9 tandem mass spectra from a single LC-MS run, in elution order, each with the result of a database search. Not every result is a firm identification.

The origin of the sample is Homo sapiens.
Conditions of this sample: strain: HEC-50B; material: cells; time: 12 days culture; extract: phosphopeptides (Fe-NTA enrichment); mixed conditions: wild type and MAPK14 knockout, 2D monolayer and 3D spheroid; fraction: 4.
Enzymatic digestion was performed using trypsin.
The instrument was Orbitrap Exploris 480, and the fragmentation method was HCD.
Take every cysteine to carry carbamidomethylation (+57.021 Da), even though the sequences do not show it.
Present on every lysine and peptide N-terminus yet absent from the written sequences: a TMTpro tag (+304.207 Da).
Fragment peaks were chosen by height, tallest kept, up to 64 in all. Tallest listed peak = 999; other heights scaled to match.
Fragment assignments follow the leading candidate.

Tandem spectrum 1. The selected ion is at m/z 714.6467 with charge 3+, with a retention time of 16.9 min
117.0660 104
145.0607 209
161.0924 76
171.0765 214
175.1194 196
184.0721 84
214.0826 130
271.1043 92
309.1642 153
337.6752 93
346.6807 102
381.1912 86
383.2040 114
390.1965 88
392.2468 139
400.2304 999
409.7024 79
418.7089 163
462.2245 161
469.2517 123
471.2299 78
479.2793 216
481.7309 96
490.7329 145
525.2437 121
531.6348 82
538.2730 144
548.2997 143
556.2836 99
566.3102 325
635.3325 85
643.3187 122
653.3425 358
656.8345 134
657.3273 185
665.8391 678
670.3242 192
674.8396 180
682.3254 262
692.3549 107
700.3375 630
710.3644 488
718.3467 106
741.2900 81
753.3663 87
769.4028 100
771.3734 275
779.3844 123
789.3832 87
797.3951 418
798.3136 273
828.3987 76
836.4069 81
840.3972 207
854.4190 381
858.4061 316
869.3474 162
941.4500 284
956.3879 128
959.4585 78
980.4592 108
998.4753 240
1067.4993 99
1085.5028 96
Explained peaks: b1 +S 392.2468, b3 +EN 635.3325, b4 +G 692.3549, b5 +S 779.3844, b6 +G 836.4069
Best candidate: SENGSGST[Phospho]MM[Oxidation]QT[Phospho]K
Match probability: 0.60
Close rivals: SENGSGST[Phospho]M[Oxidation]MQT[Phospho]K 0.20; SENGSGS[Phospho]TM[Oxidation]MQT[Phospho]K 0.05
Localization is not certain.
Source protein: Smoothelin (SMTN, P53814)

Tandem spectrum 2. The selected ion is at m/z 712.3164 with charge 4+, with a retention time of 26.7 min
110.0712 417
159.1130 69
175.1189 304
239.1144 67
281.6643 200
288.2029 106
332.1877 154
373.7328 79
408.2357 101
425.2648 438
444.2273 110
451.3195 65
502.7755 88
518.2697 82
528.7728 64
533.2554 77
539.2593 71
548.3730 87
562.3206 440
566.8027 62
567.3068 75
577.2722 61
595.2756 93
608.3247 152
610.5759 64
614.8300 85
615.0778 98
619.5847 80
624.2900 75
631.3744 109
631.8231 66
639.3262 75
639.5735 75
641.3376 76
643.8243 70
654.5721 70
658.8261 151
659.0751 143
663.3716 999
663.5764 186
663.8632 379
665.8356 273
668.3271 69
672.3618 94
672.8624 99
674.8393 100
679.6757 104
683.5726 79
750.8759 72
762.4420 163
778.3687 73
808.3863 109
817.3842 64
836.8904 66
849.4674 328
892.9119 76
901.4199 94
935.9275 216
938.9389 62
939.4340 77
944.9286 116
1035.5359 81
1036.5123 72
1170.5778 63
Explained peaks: y1 +R 175.1189, y2 +I 288.2029, y3 +H 425.2648, y4 +H 562.3206, y4^2 281.6643, y5 +T 663.3716, y5^2 332.1877, y6 +V 762.4420, y7 +S 849.4674, y9 +GE 1035.5359, y9^2 518.2697, b3^2 +ERR 373.7328, b5^2 +EE 502.7755, b6^2 +Q 566.8027, y3-NH3 408.2357, b7-H3PO4^2 608.3247, b8-H3PO4^2 665.8356, int TH 239.1144, imm H 110.0712, b6^2 13C 567.3068
Best candidate: ERREEQT[Phospho]DTS[Phospho]DGESVTHHIR
Match probability: 0.55
Close rivals: ERREEQT[Phospho]DT[Phospho]SDGESVTHHIR 0.40
Localization is not certain.
Source protein: Guanine nucleotide-binding protein-like 1 (GNL1, P36915)

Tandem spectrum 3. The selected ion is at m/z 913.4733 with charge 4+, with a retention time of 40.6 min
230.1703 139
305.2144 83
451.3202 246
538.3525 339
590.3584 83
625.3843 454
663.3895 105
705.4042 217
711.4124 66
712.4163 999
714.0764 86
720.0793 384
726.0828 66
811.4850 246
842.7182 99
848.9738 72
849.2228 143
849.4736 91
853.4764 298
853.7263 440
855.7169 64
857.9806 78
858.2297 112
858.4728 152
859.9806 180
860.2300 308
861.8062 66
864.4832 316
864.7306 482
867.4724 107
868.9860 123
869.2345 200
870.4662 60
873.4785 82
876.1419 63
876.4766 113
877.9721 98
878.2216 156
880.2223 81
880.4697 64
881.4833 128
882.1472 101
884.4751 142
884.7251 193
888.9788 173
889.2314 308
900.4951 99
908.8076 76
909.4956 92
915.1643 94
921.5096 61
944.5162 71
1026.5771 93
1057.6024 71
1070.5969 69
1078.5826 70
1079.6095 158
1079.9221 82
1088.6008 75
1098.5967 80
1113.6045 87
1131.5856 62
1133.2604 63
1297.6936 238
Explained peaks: y1 +K 451.3202, y2 +S 538.3525, y3 +S 625.3843, y4 +S 712.4163, y5 +V 811.4850, y8 +GSA 1026.5771, y9 +S 1113.6045, y11 +PS 1297.6936, b2 +ER 590.3584, b9^2 864.4832, p-H3PO4^4 888.9788, intact tag 305.2144, p-H3PO4^4 13C 889.2314
Best candidate: ERPVQS[Phospho]LKTSRDTS[Phospho]PSSGSAVSSSK
Match probability: 0.30
Close rivals: ERPVQSLKT[Phospho]SRDTS[Phospho]PSSGSAVSSSK 0.15; ERPVQSLKTS[Phospho]RDTS[Phospho]PSSGSAVSSSK 0.10; ERPVQS[Phospho]LKTS[Phospho]RDTSPSSGSAVSSSK 0.05
Localization is not certain.

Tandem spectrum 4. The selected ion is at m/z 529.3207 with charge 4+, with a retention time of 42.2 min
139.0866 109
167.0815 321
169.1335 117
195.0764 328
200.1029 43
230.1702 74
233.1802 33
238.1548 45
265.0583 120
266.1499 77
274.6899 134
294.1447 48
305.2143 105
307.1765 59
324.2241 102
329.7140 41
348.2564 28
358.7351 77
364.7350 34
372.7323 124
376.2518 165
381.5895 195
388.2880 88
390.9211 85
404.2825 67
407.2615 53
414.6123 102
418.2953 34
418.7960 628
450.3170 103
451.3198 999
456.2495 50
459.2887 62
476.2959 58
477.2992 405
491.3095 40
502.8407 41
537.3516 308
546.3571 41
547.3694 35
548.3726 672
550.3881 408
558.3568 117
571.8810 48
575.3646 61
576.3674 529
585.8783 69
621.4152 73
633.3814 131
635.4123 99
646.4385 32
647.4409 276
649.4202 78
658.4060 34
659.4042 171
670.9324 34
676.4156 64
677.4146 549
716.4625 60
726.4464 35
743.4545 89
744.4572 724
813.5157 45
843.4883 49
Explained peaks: y1 +K 451.3198, y2 +P 548.3726, y2^2 274.6899, b1 +V 404.2825, b2^2 +K 418.7960, b4^2 +PA 502.8407, y3-NH3 659.4042, b5-H3PO4^2 537.3516, b6-H3PO4^2 585.8783, b7-H3PO4^2 635.4123, b8-H3PO4^2 670.9324, intact tag 305.2143
Best candidate: VKPAS[Phospho]PVAQPK
Match probability: 0.99
Chemical formula: C75[13C]21H164N17[15N]6O26P; Source protein: RNA-binding protein 33 (RBM33, Q96EV2); Order taken from the database: P3-A4, S5-Q9

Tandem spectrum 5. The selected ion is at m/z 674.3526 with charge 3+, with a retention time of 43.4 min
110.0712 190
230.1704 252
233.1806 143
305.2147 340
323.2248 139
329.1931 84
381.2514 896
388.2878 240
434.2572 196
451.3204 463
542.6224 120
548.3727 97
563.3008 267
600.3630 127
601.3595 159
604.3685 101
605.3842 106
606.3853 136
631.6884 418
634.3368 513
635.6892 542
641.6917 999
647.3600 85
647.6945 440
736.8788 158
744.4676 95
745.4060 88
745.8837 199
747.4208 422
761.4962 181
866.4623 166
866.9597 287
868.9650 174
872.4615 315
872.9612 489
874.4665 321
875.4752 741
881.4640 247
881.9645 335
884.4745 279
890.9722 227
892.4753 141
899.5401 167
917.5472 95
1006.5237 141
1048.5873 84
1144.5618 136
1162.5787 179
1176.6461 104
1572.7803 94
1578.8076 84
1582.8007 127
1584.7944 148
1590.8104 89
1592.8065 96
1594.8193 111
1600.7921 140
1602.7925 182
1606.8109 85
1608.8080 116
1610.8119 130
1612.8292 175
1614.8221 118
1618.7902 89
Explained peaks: y1 +K 451.3204, y4 +PGR 761.4962, y4^2 381.2514, b1 +E 434.2572, b2 +E 563.3008, b3 +A 634.3368, b4 +L 747.4208, b5 +Q 875.4752, b6 +M 1006.5237, y4-NH3 744.4676, y6-H3PO4 917.5472, y7-H3PO4 1048.5873, y8-H3PO4 1176.6461, y11-H3PO4^2 745.4060, b8-H3PO4 1162.5787, b11-H3PO4^2 736.8788, p-H3PO4^3 641.6917, intact tag 305.2147
Best candidate: EEALQMSS[Phospho]PGRK
Match probability: 0.85
Close rivals: EEALQMS[Phospho]SPGRK 0.10
Localization is not certain.
Chemical formula: C70[13C]14H144N19[15N]4O29PS; Source protein: Putative Polycomb group protein ASXL2 (ASXL2, Q76L83); Order taken from the database: S7-S8, P9-R11

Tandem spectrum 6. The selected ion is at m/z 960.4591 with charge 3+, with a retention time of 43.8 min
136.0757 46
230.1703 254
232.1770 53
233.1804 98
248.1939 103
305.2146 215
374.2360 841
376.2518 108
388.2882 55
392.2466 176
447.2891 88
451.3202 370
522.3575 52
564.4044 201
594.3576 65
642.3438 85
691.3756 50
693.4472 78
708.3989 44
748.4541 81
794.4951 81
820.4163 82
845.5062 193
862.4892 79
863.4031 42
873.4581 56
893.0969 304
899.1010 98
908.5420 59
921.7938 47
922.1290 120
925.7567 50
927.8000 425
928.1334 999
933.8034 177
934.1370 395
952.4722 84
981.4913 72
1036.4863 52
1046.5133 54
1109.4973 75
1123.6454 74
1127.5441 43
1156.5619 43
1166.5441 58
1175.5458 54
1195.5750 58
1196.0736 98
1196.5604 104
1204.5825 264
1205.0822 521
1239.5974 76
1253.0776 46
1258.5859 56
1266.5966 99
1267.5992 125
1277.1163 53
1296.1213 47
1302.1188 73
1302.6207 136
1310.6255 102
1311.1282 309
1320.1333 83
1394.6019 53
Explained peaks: y1 +K 451.3202, y2 +L 564.4044, y3 +E 693.4472, y4 +T 794.4951, y5 +N 908.5420, y12^2 873.4581, y14^2 +SE 981.4913, y16^2 +YE 1127.5441, y18^2 +PG 1204.5825, y18-H2O^2 1195.5750, y18-NH3^2 1196.0736, b4-H3PO4 691.3756, b5-H3PO4 820.4163, b7-H3PO4 1036.4863, b17-H3PO4^2 1109.4973, p-H3PO4^3 927.8000, imm Y 136.0757, intact tag 305.2146, p-H3PO4^3 13C 928.1334, y18^2 13C 1205.0822
Best candidate: S[Phospho]PGYESESSRYESQNTELK
Match probability: 0.99
Chemical formula: C107[13C]14H190N27[15N]4O47P; Source protein: Zinc finger protein 768 (ZNF768, Q9H5H4); Order taken from the database: P2-G3, Y4-E5, S6-E7, S8-Q14

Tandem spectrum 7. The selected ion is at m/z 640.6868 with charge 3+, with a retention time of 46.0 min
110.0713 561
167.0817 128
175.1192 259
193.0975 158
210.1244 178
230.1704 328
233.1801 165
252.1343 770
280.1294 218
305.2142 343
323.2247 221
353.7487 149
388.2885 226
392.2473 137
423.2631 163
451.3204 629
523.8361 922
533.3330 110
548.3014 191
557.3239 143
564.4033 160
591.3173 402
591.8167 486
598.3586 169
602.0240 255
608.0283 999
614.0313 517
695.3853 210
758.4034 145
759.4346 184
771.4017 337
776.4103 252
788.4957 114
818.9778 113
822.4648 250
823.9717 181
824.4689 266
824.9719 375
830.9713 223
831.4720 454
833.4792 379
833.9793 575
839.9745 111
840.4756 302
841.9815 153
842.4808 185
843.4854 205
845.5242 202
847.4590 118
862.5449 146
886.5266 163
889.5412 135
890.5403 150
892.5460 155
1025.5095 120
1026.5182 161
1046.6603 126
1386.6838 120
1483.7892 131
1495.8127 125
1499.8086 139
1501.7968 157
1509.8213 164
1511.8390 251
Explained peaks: y1 +K 451.3204, y5 862.5449, y7 +AL 1046.6603, y7^2 523.8361, b1 +S 392.2473, y4-NH3 788.4957, y5-NH3 845.5242, y5-NH3^2 423.2631, b3-H3PO4 548.3014, b5-H3PO4 776.4103, p-H3PO4^3 608.0283, intact tag 305.2142
Best candidate: SS[Phospho]SLDALGPTRK
Match probability: 0.60
Close rivals: SSS[Phospho]LDALGPTRK 0.35
Localization is not certain.
Source protein: Uncharacterized protein C1orf198 (C1orf198, Q9H425)

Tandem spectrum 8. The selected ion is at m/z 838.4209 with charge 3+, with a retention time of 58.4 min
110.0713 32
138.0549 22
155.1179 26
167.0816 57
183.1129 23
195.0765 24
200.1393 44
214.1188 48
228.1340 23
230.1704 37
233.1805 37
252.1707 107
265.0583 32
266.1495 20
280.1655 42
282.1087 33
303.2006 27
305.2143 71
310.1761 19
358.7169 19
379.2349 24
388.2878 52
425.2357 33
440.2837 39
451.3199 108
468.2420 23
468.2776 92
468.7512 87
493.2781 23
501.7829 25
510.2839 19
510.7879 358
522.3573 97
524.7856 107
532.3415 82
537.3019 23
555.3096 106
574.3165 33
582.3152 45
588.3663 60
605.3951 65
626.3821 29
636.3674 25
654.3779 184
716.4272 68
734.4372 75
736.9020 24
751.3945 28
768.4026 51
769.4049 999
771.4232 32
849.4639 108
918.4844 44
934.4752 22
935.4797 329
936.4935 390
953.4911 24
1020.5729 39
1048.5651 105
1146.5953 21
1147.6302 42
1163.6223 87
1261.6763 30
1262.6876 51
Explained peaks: y8 935.4797, y8^2 468.2420, y9 +L 1048.5651, y9^2 524.7856, y4-NH3^2 214.1188, imm H 110.0713, intact tag 305.2143
Best candidate: AERTS[Phospho]PSSPAPLPHQEATPR
Match probability: 0.25
Close rivals: AERTSPSS[Phospho]PAPLPHQEATPR 0.15; AERTSPS[Phospho]SPAPLPHQEATPR 0.10; AERT[Phospho]SPSSPAPLPHQEATPR 0.05
Localization is not certain.

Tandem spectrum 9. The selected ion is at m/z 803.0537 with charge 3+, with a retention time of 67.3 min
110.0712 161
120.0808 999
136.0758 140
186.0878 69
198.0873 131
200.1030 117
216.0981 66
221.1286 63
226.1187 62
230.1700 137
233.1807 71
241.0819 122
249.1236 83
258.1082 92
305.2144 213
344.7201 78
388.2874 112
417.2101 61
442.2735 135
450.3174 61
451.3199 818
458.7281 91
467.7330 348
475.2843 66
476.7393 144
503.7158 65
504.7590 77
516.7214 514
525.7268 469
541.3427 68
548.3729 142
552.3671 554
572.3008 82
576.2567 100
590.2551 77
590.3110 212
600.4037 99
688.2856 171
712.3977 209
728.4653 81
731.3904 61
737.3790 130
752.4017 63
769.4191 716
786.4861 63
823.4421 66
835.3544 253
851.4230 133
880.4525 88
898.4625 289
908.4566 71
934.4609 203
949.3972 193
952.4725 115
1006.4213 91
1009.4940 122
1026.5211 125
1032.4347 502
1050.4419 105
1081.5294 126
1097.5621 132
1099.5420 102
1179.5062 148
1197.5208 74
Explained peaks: y1 +K 451.3199, y2 +T 552.3671, y3 +C 712.3977, y4 +G 769.4191, y5 +E 898.4625, y6 +Q 1026.5211, y7 +A 1097.5621, b3 +TS[Phospho]D 688.2856, b4 +F 835.3544, b5 +N 949.3972, b6 +T 1050.4419, b7 +F 1197.5208, y5-H2O 880.4525, y6-NH3 1009.4940, y6-H2O^2 504.7590, b2-H3PO4 475.2843, b3-H3PO4 590.3110, b4-H3PO4 737.3790, b5-H3PO4 851.4230, b6-H3PO4 952.4725, b6-H2O 1032.4347, b7-H3PO4 1099.5420, b7-H2O 1179.5062, int NT-H2O 198.0873, int AQ 200.1030, int NT 216.0981, int TF-CO 221.1286, int TF 249.1236, int QE 258.1082, imm F 120.0808, intact tag 305.2144
Best candidate: TS[Phospho]DFNTFLAQEGCTK
Match probability: 0.80
Close rivals: T[Phospho]SDFNTFLAQEGCTK 0.20
Localization is not certain.
Source protein: Cysteine and histidine-rich domain-containing protein 1 (CHORDC1, Q9UHD1)